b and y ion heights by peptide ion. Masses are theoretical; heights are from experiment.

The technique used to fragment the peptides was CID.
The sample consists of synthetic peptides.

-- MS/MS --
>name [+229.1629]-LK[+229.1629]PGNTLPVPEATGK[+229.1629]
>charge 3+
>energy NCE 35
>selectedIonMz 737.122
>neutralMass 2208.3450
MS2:
	(343.25,1) b(1)
	(350.76,3) b(2)²⁺
	(376.28,3) y(1)
	(399.29,1) b(3)²⁺
	(416.24,33) y(6)²⁺
	(433.30,10) y(2)
	(484.82,7) b(5)²⁺
	(514.30,6) y(8)²⁺
	(534.34,16) y(3)
	(535.34,47) b(6)²⁺
	(570.84,6) y(9)²⁺
	(591.88,97) b(7)²⁺
	(605.38,20) y(4)
	(640.41,16) b(8)²⁺
	(689.94,94) b(9)²⁺
	(700.51,6) b(2)
	(755.43,1) y(13)²⁺
	(802.99,10) b(11)²⁺
	(831.48,100) y(6)
	(838.51,4) b(12)²⁺
	(889.03,5) b(13)²⁺
	(930.55,5) y(7)
	(934.06,3) y(14)²⁺
	(968.63,1) b(5)
	(1027.60,65) y(8)
	(1069.68,3) b(6)
	(1140.68,1) y(9)
	(1182.76,20) b(7)
	(1378.88,10) b(9)

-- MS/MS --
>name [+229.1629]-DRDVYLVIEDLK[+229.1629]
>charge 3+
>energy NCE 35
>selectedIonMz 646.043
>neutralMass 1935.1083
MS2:
	(308.67,11) b(3)²⁺
	(345.20,2) b(1)
	(358.20,4) b(4)²⁺
	(376.28,35) y(1)
	(423.76,3) y(5)²⁺
	(439.73,6) b(5)²⁺
	(473.29,1) y(6)²⁺
	(489.36,52) y(2)
	(496.27,32) b(6)²⁺
	(545.81,100) b(7)²⁺
	(602.35,80) b(8)²⁺
	(604.39,55) y(3)
	(616.33,2) b(3)
	(666.87,58) b(9)²⁺
	(715.39,7) b(4)
	(724.39,93) b(10)²⁺
	(733.43,50) y(4)
	(780.93,25) b(11)²⁺
	(796.47,3) y(11)²⁺
	(846.51,27) y(5)
	(878.46,2) b(5)
	(945.58,5) y(6)
	(991.54,6) b(6)
	(1090.61,14) b(7)
	(1203.69,1) b(8)
	(1320.80,4) y(9)

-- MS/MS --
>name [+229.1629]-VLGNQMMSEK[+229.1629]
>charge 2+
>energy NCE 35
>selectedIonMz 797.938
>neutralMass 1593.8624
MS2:
	(329.24,63) b(1)
	(376.28,48) y(1)
	(442.32,43) b(2)
	(499.34,17) b(3)
	(505.32,18) y(2)
	(592.35,51) y(3)
	(613.39,27) b(4)
	(633.82,3) y(9)²⁺
	(723.39,51) y(4)
	(741.45,41) b(5)
	(854.43,45) y(5)
	(872.49,34) b(6)
	(982.49,21) y(6)
	(1003.53,30) b(7)
	(1090.56,14) b(8)
	(1096.53,21) y(7)
	(1153.55,91) y(8)
	(1219.60,35) b(9)
	(1266.64,100) y(9)

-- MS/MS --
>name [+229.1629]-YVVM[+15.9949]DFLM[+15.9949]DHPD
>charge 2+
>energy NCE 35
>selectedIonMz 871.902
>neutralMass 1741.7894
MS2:
	(368.16,9) y(3)
	(372.16,2) y(6)²⁺
	(393.23,8) b(1)
	(445.69,1) y(7)²⁺
	(483.18,3) y(4)
	(492.30,14) b(2)
	(591.37,25) b(3)
	(630.22,5) y(5)
	(675.79,5) y(11)²⁺
	(738.41,14) b(4)
	(743.30,90) y(6)
	(756.86,87) b(10)²⁺
	(805.38,100) b(11)²⁺
	(853.43,80) b(5)
	(890.37,30) y(7)
	(1000.50,9) b(6)
	(1005.40,5) y(8)
	(1113.59,10) b(7)
	(1152.43,2) y(9)
	(1251.50,3) y(10)
	(1260.62,10) b(8)
	(1350.57,5) y(11)
	(1375.65,27) b(9)
	(1512.71,9) b(10)

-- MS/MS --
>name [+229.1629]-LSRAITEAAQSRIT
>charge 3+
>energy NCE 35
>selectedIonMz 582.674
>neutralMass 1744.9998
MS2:
	(293.70,35) b(3)²⁺
	(329.22,12) b(4)²⁺
	(338.19,6) y(6)²⁺
	(343.25,12) b(1)
	(385.76,12) b(5)²⁺
	(389.25,6) y(3)
	(430.29,6) b(2)
	(436.28,18) b(6)²⁺
	(476.28,24) y(4)
	(500.80,88) b(7)²⁺
	(536.32,82) b(8)²⁺
	(571.84,47) b(9)²⁺
	(604.34,29) y(5)
	(635.87,88) b(10)²⁺
	(657.42,12) b(4)
	(675.38,53) y(6)
	(679.39,53) b(11)²⁺
	(702.38,24) y(13)²⁺
	(746.42,100) y(7)
	(757.44,12) b(12)²⁺
	(813.98,6) b(13)²⁺
	(875.46,29) y(8)
	(976.51,24) y(9)
	(1089.59,6) y(10)
	(1142.67,6) b(9)
	(1160.63,12) y(11)

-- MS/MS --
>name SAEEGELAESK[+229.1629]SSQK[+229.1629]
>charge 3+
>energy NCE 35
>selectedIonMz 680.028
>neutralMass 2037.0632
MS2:
	(288.12,3) b(3)
	(376.28,32) y(1)
	(417.16,5) b(4)
	(474.18,2) b(5)
	(504.33,60) y(2)
	(518.33,22) y(5)²⁺
	(561.85,63) y(6)²⁺
	(591.37,34) y(3)
	(603.23,14) b(6)
	(626.37,67) y(7)²⁺
	(661.89,100) y(8)²⁺
	(716.31,22) b(7)
	(718.43,51) y(9)²⁺
	(724.36,31) b(12)²⁺
	(767.88,30) b(13)²⁺
	(782.95,15) y(10)²⁺
	(787.35,19) b(8)
	(811.46,47) y(11)²⁺
	(831.90,21) b(14)²⁺
	(875.98,13) y(12)²⁺
	(916.39,22) b(9)
	(940.50,13) y(13)²⁺
	(1003.42,8) b(10)

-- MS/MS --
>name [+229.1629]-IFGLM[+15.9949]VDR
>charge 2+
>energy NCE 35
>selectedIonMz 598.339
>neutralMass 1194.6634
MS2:
	(175.12,32) y(1)
	(290.15,2) y(2)
	(343.25,47) b(1)
	(353.68,1) y(6)²⁺
	(389.21,4) y(3)
	(490.32,23) b(2)
	(536.25,5) y(4)
	(547.34,9) b(3)
	(649.33,2) y(5)
	(660.43,36) b(4)
	(706.36,17) y(6)
	(807.46,21) b(5)
	(853.42,51) y(7)
	(906.53,13) b(6)
	(1021.56,100) b(7)

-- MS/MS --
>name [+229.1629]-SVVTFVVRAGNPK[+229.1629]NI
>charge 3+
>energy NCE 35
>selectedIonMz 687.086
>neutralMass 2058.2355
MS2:
	(317.20,24) b(1)
	(350.73,5) y(4)²⁺
	(416.27,29) b(2)
	(471.78,10) y(7)²⁺
	(515.34,29) b(3)
	(549.83,10) y(8)²⁺
	(559.35,48) b(8)²⁺
	(594.87,10) b(9)²⁺
	(599.37,24) y(9)²⁺
	(603.40,10) y(3)
	(616.39,29) b(4)
	(623.38,24) b(10)²⁺
	(680.40,19) b(11)²⁺
	(700.46,76) y(4)
	(722.44,19) y(11)²⁺
	(763.46,48) b(5)
	(772.96,62) y(12)²⁺
	(814.50,19) y(5)
	(822.49,90) y(13)²⁺
	(862.52,57) b(6)
	(871.52,71) y(6)
	(907.56,10) b(13)²⁺
	(942.56,100) y(7)
	(961.59,24) b(7)
	(1359.79,10) b(11)

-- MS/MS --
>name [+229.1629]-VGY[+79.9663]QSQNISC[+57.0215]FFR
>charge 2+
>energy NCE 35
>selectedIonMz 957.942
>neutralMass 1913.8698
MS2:
	(322.19,7) y(2)
	(329.24,26) b(1)
	(386.26,12) b(2)
	(415.20,2) y(6)²⁺
	(469.26,19) y(3)
	(472.23,2) y(7)²⁺
	(629.29,51) y(4)
	(643.80,18) y(10)²⁺
	(716.32,100) y(5)
	(757.35,44) b(4)
	(765.32,10) y(11)²⁺
	(793.83,3) y(12)²⁺
	(829.40,38) y(6)
	(844.38,11) b(5)
	(943.45,37) y(7)
	(972.44,19) b(6)
	(1071.50,29) y(8)
	(1086.48,47) b(7)
	(1158.54,40) y(9)
	(1199.57,75) b(8)
	(1286.59,29) y(10)
	(1446.63,5) b(10)
	(1529.62,9) y(11)
	(1586.65,64) y(12)
	(1593.70,12) b(11)
	(1740.77,28) b(12)

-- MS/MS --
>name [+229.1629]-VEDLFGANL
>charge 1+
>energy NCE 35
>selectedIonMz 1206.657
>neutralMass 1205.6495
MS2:
	(458.28,14) b(2)
	(573.31,99) b(3)
	(686.39,54) b(4)
	(833.46,77) b(5)
	(878.43,1) y(8)
	(890.48,57) b(6)
	(961.52,100) b(7)
	(1075.56,83) b(8)

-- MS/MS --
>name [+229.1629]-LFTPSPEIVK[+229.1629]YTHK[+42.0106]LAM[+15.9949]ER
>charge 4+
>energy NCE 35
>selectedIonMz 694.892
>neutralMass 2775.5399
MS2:
	(304.16,2) y(2)
	(314.83,3) y(7)³⁺
	(343.25,9) b(1)
	(403.22,2) y(6)²⁺
	(451.20,3) y(3)
	(471.74,15) y(7)²⁺
	(490.32,15) b(2)
	(521.96,4) y(10)³⁺
	(522.23,22) y(4)
	(554.98,6) y(11)³⁺
	(591.37,50) b(3)
	(592.67,30) y(12)³⁺
	(635.32,35) y(5)
	(658.05,15) b(13)³⁺
	(668.04,100) y(14)³⁺
	(688.42,4) b(4)
	(714.75,47) b(14)³⁺
	(729.40,20) y(16)³⁺
	(752.45,30) b(15)³⁺
	(763.08,8) y(17)³⁺
	(775.46,78) b(5)
	(776.12,43) b(16)³⁺
	(782.43,22) y(10)²⁺
	(785.98,28) b(10)²⁺
	(805.42,23) y(6)
	(825.14,11) b(17)³⁺
	(831.96,28) y(11)²⁺
	(867.52,29) b(11)²⁺
	(888.51,11) y(12)²⁺
	(918.04,38) b(12)²⁺
	(942.48,29) y(7)
	(953.03,6) y(13)²⁺
	(986.57,17) b(13)²⁺
	(1001.55,71) b(7)
	(1043.53,10) y(8)
	(1045.07,10) y(15)²⁺
	(1093.60,10) y(16)²⁺
	(1114.63,6) b(8)
	(1144.12,1) y(17)²⁺
	(1206.59,6) y(9)
	(1213.70,2) b(9)
	(1217.65,2) y(18)²⁺

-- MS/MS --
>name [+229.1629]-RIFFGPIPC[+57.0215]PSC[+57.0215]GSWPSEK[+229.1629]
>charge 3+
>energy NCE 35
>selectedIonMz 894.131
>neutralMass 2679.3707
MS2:
	(345.21,5) y(4)²⁺
	(376.28,9) y(1)
	(386.27,3) b(1)
	(425.76,2) b(5)²⁺
	(438.24,1) y(5)²⁺
	(474.29,8) b(6)²⁺
	(499.36,1) b(2)
	(505.32,5) y(2)
	(530.83,10) b(7)²⁺
	(579.36,3) b(8)²⁺
	(590.29,1) y(8)²⁺
	(592.35,9) y(3)
	(646.42,5) b(3)
	(659.37,15) b(9)²⁺
	(682.33,12) y(10)²⁺
	(689.40,100) y(4)
	(707.90,1) b(10)²⁺
	(751.41,6) b(11)²⁺
	(762.34,3) y(11)²⁺
	(793.49,7) b(4)
	(810.87,48) y(12)²⁺
	(831.43,9) b(12)²⁺
	(850.51,5) b(5)
	(859.94,8) b(13)²⁺
	(867.41,2) y(13)²⁺
	(875.48,12) y(5)
	(903.46,24) b(14)²⁺
	(915.94,2) y(14)²⁺
	(944.45,5) y(15)²⁺
	(947.57,3) b(6)
	(962.51,5) y(6)
	(996.49,49) b(15)²⁺
	(1017.98,2) y(16)²⁺
	(1019.54,14) y(7)
	(1045.02,3) b(16)²⁺
	(1060.65,58) b(7)
	(1088.54,2) b(17)²⁺
	(1153.06,3) b(18)²⁺
	(1179.57,6) y(8)
	(1266.60,3) y(9)
	(1317.73,7) b(9)
	(1363.65,20) y(10)
	(1501.82,1) b(11)
	(1523.68,2) y(11)
	(1620.73,6) y(12)
	(1805.90,1) b(14)
	(1991.98,1) b(15)